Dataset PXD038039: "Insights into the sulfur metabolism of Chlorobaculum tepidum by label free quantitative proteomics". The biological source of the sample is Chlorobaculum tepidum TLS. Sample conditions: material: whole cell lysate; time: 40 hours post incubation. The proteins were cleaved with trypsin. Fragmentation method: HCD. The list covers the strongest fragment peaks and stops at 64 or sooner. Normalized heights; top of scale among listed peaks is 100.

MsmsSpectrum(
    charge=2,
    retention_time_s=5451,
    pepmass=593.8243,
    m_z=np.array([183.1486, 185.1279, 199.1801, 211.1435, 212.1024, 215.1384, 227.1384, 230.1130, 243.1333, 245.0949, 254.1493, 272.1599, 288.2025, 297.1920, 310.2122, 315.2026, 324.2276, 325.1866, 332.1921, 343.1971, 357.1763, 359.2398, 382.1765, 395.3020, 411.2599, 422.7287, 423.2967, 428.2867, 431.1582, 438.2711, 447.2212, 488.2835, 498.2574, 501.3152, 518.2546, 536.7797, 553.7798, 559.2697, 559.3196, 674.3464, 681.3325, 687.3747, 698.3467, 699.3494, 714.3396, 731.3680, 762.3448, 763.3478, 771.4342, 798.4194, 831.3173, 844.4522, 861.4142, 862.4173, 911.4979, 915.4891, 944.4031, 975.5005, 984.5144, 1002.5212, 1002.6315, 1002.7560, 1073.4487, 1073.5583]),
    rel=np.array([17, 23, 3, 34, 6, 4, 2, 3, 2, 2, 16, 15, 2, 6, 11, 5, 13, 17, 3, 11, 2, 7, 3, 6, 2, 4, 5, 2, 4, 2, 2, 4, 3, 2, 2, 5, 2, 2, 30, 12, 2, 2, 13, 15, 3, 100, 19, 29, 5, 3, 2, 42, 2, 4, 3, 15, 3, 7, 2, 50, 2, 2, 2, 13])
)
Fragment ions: 185.1279 -> b2, 212.1024 -> ASA-H2O internal, 230.1130 -> ASA internal, 254.1493 -> b3-H2O, 272.1599 -> b3, 288.2025 -> y2, 315.2026 -> a4, 325.1866 -> b4-H2O, 343.1971 -> b4, 357.1763 -> AIGD internal, 359.2398 -> y3, 422.7287 -> y8++, 438.2711 -> b5-H2O, 488.2835 -> y4, 559.3196 -> y5, 674.3464 -> y6, 714.3396 -> y7-NH3, 731.3680 -> y7, 844.4522 -> y8, 915.4891 -> y9, 984.5144 -> y10-H2O, 1002.5212 -> y10, 1073.5583 -> y11
Leading candidate: LASAIGDAEALR (99%)
Molecular formula: C50H87N15O18
Bond coverage: 10 of 11
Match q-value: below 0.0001
Source protein: Glycosyltransferase (CT1415, Q8KCK0)
Observed mass: 1185.634 Da
Probably co-isolated: LPLVPM[Oxidation]ADANK (2+), giving 211.1435 -> b2, 324.2276 -> b3, 332.1921 -> y3, 423.2967 -> b4, 447.2212 -> y4, 518.2546 -> y5, 762.3448 -> y7, 861.4142 -> y8